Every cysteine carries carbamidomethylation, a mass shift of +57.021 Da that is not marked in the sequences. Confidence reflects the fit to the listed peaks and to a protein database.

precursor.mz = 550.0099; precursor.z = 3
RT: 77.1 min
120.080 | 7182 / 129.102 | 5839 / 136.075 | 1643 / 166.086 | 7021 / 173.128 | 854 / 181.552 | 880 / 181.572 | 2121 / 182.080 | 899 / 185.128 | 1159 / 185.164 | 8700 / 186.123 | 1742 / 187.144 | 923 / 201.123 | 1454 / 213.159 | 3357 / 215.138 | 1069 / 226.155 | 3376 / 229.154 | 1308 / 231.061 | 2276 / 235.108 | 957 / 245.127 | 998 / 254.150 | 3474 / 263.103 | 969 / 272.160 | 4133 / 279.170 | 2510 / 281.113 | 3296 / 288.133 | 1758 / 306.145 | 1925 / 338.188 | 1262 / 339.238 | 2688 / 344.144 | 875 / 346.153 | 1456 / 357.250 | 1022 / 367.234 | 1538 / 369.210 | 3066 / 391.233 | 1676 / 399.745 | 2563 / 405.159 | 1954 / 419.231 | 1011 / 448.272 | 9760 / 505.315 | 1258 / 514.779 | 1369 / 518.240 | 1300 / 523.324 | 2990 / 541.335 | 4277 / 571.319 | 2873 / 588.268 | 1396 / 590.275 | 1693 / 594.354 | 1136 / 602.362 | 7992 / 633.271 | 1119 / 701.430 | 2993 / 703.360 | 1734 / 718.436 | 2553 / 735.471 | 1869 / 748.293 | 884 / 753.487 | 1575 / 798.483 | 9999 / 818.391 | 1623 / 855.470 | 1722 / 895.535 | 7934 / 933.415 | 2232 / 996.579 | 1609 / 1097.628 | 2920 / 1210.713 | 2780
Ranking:
* LVPKLTTPPVNTRVL: 0.99
Chemical formula: C76H134N20O20
Monoisotopic mass: 1647.0083 Da
Backbone bonds with an ion: 8 of 14
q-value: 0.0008
From protein: Stalled ribosome sensor GCN1 (GCN1, Q92616)
Protein positions: 2080-2094
Taxon: Homo sapiens
Precursor neutral mass: 1647.008 Da
Peak labels: 185.16 [a2], 187.14 [LT-CO internal], 213.16 [b2], 215.14 [LT internal], 226.16 [PK internal], 339.24 [PKL internal], 391.23 [y7-NH3²⁺], 399.75 [y7²⁺], 448.27 [y8²⁺], 541.34 [PKLTT internal], 602.36 [y5], 701.43 [y6], 718.44 [y13²⁺], 735.47 [b7-H2O], 753.49 [b7], 798.48 [y7], 895.54 [y8], 996.58 [y9], 1097.63 [y10], 1210.71 [y11]

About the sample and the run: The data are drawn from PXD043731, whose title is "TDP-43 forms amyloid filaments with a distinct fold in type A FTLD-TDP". This one is from Homo sapiens. The protease here was chymotrypsin. Run on Orbitrap Eclipse, fragmented with HCD.